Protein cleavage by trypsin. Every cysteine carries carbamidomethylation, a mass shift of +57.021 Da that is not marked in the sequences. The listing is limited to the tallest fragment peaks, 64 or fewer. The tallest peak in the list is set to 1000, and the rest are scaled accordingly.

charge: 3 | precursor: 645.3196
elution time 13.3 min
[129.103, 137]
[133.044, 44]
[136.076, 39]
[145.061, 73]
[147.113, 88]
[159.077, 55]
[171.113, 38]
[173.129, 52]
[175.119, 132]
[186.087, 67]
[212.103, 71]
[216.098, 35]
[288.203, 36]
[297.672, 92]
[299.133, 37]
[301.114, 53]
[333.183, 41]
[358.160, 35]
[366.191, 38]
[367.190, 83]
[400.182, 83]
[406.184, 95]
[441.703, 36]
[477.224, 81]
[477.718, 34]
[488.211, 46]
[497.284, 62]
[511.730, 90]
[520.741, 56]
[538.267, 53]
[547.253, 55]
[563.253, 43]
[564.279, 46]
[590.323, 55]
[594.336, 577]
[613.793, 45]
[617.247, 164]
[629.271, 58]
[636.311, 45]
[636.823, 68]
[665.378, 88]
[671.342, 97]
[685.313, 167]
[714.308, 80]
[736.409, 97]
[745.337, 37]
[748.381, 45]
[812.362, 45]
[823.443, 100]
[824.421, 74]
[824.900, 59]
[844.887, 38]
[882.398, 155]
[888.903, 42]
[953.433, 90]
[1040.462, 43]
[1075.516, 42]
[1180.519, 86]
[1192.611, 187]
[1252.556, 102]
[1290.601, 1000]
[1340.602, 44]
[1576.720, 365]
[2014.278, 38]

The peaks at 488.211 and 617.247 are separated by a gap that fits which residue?
Taking the difference yields 129.036, in agreement with glutamate (E), residue mass 129.043.

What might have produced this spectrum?
RSEDEPPAASASAAPPPQR, 99%

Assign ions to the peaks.
mz,ion
175.12,y1
297.67,y5++
406.18,b7++
441.70,b8++
477.22,b9++
488.21,b4
497.28,y4
511.73,b10-H2O++
520.74,b10++
547.25,b11-H2O++
594.34,y5
617.25,b5
665.38,y6
714.31,b6
736.41,y7
823.44,y8
882.40,b8
953.43,b9
1040.46,b10
1180.52,b12-H2O
1252.56,b13-NH3
1340.60,b14

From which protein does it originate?
PRKC apoptosis WT1 regulator protein (PAWR, Q96IZ0), residues 107 to 125.

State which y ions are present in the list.
y1, y4, y5, y6, y7 and y8.

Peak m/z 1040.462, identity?
The ion b10 accounts for m/z 1040.462: the first 10 residues (RSEDEPPAAS), charge 1+.

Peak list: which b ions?
b4, b5, b6, b7, b8, b9, b10 and b14.